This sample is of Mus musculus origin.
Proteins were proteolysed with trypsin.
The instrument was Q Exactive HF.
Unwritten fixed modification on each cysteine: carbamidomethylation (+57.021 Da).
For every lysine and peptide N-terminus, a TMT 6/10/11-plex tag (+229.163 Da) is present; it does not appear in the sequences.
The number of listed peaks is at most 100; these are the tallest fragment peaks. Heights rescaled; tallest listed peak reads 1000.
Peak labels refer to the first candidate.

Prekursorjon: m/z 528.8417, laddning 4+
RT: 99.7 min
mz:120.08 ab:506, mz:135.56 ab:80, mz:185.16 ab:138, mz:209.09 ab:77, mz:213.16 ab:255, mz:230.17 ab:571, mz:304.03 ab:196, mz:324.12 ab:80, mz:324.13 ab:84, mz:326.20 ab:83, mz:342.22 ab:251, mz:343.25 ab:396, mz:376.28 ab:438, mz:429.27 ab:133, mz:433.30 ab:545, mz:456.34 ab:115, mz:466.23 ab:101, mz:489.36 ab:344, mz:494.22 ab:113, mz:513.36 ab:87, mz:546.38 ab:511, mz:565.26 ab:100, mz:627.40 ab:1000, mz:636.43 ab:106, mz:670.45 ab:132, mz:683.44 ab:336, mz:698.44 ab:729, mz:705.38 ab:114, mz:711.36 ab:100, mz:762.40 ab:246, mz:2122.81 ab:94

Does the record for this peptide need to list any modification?
No, nothing to report.

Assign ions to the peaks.
int. IV-CO	185.16
int. IV	213.16
cleaved tag	230.17
y4(2+)	342.22
b1	343.25
y1	376.28
y2	433.30
b2	456.34
b3	513.36
y3	546.38
b4	627.40
a5	670.45
y4	683.44
b5	698.44

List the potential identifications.
LLGNAIVIVLGHHLGK
ID confidence: near certain

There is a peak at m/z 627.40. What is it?
The annotation at m/z 627.40 is b4, which stands for the first 4 residues (LLGN), charge 1+.

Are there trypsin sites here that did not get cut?
There are none.

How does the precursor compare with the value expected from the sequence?
By calculation the m/z is 528.8410, which means an error of +1.3 ppm.